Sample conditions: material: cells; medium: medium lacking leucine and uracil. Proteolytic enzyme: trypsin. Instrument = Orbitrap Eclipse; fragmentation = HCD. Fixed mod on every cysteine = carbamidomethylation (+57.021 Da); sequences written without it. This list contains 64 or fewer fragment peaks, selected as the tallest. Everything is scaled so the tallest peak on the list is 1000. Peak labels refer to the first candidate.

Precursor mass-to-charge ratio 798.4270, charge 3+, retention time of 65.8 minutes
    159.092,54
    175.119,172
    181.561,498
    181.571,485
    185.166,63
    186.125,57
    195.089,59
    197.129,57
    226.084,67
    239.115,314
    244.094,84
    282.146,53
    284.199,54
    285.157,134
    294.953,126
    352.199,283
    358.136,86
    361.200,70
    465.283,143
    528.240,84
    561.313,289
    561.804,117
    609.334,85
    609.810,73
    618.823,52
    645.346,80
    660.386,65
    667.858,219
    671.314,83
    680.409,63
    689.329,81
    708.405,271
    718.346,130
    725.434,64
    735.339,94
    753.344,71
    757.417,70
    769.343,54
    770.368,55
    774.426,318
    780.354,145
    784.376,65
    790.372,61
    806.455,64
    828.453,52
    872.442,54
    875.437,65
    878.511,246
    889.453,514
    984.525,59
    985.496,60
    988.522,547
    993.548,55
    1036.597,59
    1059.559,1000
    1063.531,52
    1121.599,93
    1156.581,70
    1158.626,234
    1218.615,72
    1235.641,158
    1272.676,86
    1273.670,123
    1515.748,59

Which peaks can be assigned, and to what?
175.12 y1 +R
361.20 y2 +W
561.31 y4 +SL
660.39 y5 +V
774.43 y6 +N
889.45 y7 +D
988.52 y8 +V
1059.56 y9 +A
1158.63 y10 +V
1272.68 y11 +N
1515.75 y13 +NE
239.12 b2 +TH
352.20 b3 +I
465.28 b4 +L
609.33 b6 +SG
708.41 b7 +V
878.51 b8 +K(ac)
1121.60 b10 +NE
1235.64 b11 +N
667.86 b12²⁺ +V
1218.62 b11-NH3
609.81 b11-NH3²⁺
680.41 a7
226.08 int(NE-H2O)
244.09 int(NE)
285.16 int(K(ac)N)
358.14 int(NEN)
528.24 int(K(ac)NEN)
159.09 Imm-W
1273.67 y11 isotope

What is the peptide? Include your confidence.
- THILSGVK(ac)NENVAVDNVSLWR 99%

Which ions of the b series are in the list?
b2, b3, b4, b6, b7, b8, b10, b11 and b12.

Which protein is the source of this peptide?
Phospholipid-transporting ATPase DNF2 (DNF2, Q12675), residues 315 to 335.

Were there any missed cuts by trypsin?
Zero missed sites.

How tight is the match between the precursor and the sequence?
The calculated value is m/z 798.4239, and the resulting error is +3.9 ppm.